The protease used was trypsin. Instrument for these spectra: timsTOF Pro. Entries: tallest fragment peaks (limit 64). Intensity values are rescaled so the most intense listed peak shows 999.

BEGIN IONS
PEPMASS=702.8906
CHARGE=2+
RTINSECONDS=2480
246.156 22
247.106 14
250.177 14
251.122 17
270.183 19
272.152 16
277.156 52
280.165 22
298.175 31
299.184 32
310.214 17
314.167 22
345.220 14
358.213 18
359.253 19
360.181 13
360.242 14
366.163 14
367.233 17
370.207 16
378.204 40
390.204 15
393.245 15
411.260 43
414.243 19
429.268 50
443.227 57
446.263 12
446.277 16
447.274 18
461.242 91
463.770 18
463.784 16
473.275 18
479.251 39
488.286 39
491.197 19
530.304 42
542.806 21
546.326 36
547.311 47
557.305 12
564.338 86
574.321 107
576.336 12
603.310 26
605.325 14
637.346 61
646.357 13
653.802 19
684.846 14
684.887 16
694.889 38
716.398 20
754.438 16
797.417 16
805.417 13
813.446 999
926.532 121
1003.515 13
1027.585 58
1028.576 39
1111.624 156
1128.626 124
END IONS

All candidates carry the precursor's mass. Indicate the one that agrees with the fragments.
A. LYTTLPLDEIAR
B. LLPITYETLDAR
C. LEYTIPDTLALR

Pick A, LYTTLPLDEIAR.

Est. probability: 0.99
Ions assigned:
246.156  y2
277.156  b2
378.204  b3
461.242  b4-H2O
463.770  y8++
479.251  b4
488.286  y4
574.321  b5-H2O
603.310  y5
637.346  y11-H2O++
646.357  y11++
716.398  y6
813.446  y7
926.532  y8
1027.585  y9
1128.626  y10